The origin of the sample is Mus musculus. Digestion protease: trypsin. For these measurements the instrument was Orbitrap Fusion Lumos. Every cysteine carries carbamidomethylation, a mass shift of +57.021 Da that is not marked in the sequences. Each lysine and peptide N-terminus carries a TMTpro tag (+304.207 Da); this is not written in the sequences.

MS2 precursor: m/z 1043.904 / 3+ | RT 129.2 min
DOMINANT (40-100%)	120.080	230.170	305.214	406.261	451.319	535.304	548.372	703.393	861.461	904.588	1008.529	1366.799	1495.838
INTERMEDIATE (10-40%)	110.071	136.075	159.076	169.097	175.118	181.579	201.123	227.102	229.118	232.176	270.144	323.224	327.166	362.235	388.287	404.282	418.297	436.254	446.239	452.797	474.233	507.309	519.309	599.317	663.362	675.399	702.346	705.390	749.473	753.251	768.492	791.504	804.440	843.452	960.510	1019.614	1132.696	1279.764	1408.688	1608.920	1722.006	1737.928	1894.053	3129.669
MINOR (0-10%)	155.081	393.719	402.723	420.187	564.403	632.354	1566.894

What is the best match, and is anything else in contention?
{"TEPATGFIDGDLIESFLDISRPK": 0.99}

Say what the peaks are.
b2 (535.304), y5 (904.588), b6 (861.461), immonium F (120.080), y9 (1366.799), y2 (548.372), b1 (406.261), y10 (1495.838), tag ion (305.214), b7 (1008.529), y1 (451.319), b4 (703.393), b11 (1408.688), y11 (1608.920), y14 (1894.053), y7 (1132.696), b6-H2O (843.452), y6 (1019.614), y12 (1722.006), y8 (1279.764), y4 (791.504), b5 (804.440), a2 (507.309), precursor (3129.669), internal-PA (169.097), internal-PATGF (474.233), internal-IS (201.123), internal-PAT (270.144), internal-PATG (327.166), a4 (675.399), internal-EP (227.102), internal-ID (229.118), y5++ (452.797), internal-TG (159.076), b3 (632.354)

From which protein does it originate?
DNA damage-binding protein 1 (Ddb1, Q3U1J4), residues 1082 to 1104.